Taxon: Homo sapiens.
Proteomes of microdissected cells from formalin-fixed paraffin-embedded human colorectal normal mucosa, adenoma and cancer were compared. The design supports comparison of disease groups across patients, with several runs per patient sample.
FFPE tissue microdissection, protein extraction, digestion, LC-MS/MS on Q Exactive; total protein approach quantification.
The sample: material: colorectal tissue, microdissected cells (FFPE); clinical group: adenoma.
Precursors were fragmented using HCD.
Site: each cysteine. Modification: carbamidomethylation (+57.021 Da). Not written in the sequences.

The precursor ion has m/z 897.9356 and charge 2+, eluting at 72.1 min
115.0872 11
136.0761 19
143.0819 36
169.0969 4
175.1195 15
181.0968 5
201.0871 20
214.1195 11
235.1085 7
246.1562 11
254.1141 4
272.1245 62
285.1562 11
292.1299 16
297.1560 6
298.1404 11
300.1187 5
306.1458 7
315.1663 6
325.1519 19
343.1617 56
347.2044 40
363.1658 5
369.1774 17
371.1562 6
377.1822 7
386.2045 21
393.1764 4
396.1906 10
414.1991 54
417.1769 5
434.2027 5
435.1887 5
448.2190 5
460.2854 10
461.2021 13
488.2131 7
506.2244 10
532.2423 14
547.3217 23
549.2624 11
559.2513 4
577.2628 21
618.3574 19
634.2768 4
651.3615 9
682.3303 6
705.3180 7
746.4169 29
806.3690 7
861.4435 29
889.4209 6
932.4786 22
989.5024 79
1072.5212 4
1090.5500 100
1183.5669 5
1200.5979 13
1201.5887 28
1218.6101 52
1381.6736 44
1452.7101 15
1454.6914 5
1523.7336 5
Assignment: AAEAAYQTGADQASITAR
Conf.: 99%
Modified residues: none; Elemental formula: C74H119N23O29; Monoisotopic mass: 1793.8544 Da; Share of listed intensity explained: 84%; From protein: Diablo IAP-binding mitochondrial protein (DIABLO, Q9NR28); Residues: 167-184; Protein's organism: Homo sapiens; Order taken from the database: none
Interpreted peaks: 115.0872 = a2+; 136.0761 = imm Y; 143.0819 = b2+; 175.1195 = y1+; 201.0871 = internal AE; 235.1085 = internal AY; 246.1562 = y2+; 254.1141 = b3-H2O+; 272.1245 = b3+; 292.1299 = internal YQ; 306.1458 = internal AAY; 315.1663 = a4+; 325.1519 = b4-H2O+; 343.1617 = b4+; 347.2044 = y3+; 363.1658 = internal AYQ; 386.2045 = a5+; 393.1764 = internal YQT; 396.1906 = b5-H2O+; 414.1991 = b5+; 434.2027 = internal AAYQ; 435.1887 = internal EAAY; 460.2854 = y4+; 547.3217 = y5+; 559.2513 = b6-H2O+; 577.2628 = b6+; 618.3574 = y6+; 682.3303 = y13-H2O++; 705.3180 = b7+; 746.4169 = y7+; 806.3690 = b8+; 861.4435 = y8+; 889.4209 = precursor-NH3++; 932.4786 = y9+; 989.5024 = y10+; 1090.5500 = y11+; 1200.5979 = y12-H2O+; 1201.5887 = y12-NH3+; 1218.6101 = y12+; 1381.6736 = y13+; 1452.7101 = y14+; 1523.7336 = y15+